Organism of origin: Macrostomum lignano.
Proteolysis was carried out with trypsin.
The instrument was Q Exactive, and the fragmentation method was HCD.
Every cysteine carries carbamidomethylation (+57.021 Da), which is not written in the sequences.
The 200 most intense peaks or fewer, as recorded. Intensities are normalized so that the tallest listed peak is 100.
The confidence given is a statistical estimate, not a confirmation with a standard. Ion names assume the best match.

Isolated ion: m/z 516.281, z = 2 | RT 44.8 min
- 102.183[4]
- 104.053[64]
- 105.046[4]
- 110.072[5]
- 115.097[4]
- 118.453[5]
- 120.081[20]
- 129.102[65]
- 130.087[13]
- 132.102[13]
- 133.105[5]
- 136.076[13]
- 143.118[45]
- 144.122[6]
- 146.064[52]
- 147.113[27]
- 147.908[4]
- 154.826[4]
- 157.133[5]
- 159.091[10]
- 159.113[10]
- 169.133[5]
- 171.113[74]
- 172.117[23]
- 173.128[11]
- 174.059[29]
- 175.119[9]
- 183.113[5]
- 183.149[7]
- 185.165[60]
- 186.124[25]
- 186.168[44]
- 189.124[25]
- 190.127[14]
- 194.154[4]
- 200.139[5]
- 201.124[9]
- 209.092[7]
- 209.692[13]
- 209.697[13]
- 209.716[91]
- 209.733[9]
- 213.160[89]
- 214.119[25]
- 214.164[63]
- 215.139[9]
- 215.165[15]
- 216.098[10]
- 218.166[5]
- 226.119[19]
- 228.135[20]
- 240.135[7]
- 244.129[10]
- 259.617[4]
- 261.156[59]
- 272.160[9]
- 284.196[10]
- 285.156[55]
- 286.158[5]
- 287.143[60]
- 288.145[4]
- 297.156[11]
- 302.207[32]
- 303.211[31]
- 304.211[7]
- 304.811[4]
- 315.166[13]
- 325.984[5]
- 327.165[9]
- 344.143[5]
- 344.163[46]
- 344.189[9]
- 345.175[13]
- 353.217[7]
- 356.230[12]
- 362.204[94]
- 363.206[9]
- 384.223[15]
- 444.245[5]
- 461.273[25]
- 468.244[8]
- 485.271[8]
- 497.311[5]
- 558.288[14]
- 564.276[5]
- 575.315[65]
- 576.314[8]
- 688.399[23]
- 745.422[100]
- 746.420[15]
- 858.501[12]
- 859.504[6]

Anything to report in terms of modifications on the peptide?
Yes, record acetylation on the N-terminus.

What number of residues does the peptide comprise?
9 residues.

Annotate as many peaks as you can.
147.113 y1
261.156 y2
362.204 y3
461.273 y4
575.315 y5
688.399 y6
745.422 y7
858.501 y8
174.059 b1
287.143 b2
344.163 b3
129.102 y1-H2O
130.087 y1-NH3
244.129 y2-NH3
345.175 y3-NH3
444.245 y4-NH3
558.288 y5-NH3
146.064 a1
143.118 internal LG-CO
171.113 internal LG
173.128 internal VT-CO
183.113 internal VT-H2O
186.124 internal NV-CO
200.139 internal IN-CO
201.124 internal VT
214.119 internal NV
216.098 internal TN
228.135 internal IN
284.196 internal LGI
285.156 internal GIN
297.156 internal NVT-H2O
315.166 internal NVT
384.223 internal GINV
104.053 immonium M
144.122 internal LG-CO 13C
172.117 internal LG 13C
286.158 internal GIN 13C
288.145 b2 13C
363.206 y3 13C
576.314 y5 13C
746.420 y7 13C
859.504 y8 13C

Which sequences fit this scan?
[Acetyl]-MLGINVTNK (near certain, 99%)

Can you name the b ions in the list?
b1, b2 and b3.

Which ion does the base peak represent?
What appears at m/z 745.422 is y7, namely the last 7 residues (GINVTNK), charge 1+.